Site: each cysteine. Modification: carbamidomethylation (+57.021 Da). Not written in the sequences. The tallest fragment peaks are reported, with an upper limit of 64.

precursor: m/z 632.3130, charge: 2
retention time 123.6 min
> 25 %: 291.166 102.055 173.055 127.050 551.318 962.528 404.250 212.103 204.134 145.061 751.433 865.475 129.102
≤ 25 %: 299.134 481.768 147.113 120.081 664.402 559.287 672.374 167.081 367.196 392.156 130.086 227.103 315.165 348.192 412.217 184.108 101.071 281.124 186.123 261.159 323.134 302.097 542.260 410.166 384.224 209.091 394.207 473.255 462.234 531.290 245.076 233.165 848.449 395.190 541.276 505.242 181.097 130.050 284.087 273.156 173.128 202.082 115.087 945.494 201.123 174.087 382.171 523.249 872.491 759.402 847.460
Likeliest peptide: GDEPNSLFISGK 0.99
Elemental formula: C55H86N14O20; Monoisotopic mass: 1262.6143 Da; Precursor error: -2.2 ppm; Intensity explained: 82%; Taxon: Bordetella bronchiseptica; Measured neutral mass: 1262.611 Da
Assignments:
y1: 147.11
y2: 204.13
y3: 291.17
y4: 404.25
y5: 551.32
y6: 664.40
y7: 751.43
y8: 865.48
y9: 962.53
y9++: 481.77
b2: 173.06
b3: 302.10
y1-H2O: 129.10
y1-NH3: 130.09
y2-H2O: 186.12
y3-H2O: 273.16
y8-H2O: 847.46
y8-NH3: 848.45
y9-NH3: 945.49
y9-NH3++: 473.26
b3-H2O: 284.09
a2: 145.06
SL-CO internal: 173.13
NS-CO internal: 174.09
PN-CO internal: 184.11
SL internal: 201.12
NS internal: 202.08
EP-H2O internal: 209.09
PN internal: 212.10
EP internal: 227.10
LF-CO internal: 233.17
DE internal: 245.08
LF internal: 261.16
PNS-H2O internal: 281.12
PNS internal: 299.13
NSL internal: 315.17
SLF internal: 348.19
PNSL internal: 412.22
NSLF internal: 462.23
PNSLF internal: 559.29
PNSLFI internal: 672.37
immonium E: 102.06
immonium F: 120.08

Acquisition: Sample species: Bordetella bronchiseptica. Sample conditions: material: cells; medium: Stainer-Scholte medium. Cleaved with trypsin. Note that the instrument was Q Exactive.